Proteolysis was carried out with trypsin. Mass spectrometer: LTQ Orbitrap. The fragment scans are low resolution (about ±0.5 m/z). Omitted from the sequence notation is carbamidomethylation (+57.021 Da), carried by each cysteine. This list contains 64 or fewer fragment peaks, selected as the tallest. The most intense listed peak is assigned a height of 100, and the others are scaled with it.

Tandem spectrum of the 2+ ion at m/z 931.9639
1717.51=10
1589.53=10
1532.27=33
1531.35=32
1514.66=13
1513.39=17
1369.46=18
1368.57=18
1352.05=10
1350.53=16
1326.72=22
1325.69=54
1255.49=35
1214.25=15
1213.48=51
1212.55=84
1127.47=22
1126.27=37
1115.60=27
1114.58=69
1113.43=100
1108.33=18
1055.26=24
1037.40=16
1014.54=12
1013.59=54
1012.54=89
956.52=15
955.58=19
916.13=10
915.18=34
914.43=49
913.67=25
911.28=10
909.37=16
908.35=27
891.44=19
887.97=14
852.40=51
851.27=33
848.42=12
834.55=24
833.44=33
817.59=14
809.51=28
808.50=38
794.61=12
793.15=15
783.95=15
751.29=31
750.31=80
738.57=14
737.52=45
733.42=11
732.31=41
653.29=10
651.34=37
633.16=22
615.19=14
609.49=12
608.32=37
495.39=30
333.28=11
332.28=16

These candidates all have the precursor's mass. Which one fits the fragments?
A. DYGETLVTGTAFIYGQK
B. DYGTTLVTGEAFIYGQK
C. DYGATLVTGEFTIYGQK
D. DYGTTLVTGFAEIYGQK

Answer: D
Matched b and y fragment ions: 9 for A, 18 for B, 7 for C and 20 for D.

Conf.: 99%
Ions assigned: 1113.43 [y10], 1012.54 [y9], 1212.55 [y11], 750.31 [b7], 1114.58 [y10 isotope], 1325.69 [y12], 1013.59 [y9 isotope], 1213.48 [y11 isotope], 737.52 [y6], 732.31 [b7-H2O], 808.50 [y7], 651.34 [b6], 1126.27 [b11], 608.32 [y5], 1255.49 [b12], 833.44 [b8-H2O], 851.27 [b8], 751.29 [b7 isotope], 495.39 [y4], 908.35 [b9], 1055.26 [b10], 633.16 [b6-H2O], 1326.72 [y12 isotope], 1127.47 [b11 isotope], 955.58 [y8], 1369.46 [b13 isotope], 1368.57 [b13], 332.28 [y3], 909.37 [b9 isotope], 1037.40 [b10-H2O], 1350.53 [b13-H2O], 783.95 [y15-H2O(2+)], 793.15 [y15(2+)], 738.57 [y6 isotope], 609.49 [y5 isotope], 733.42 [b7-H2O isotope]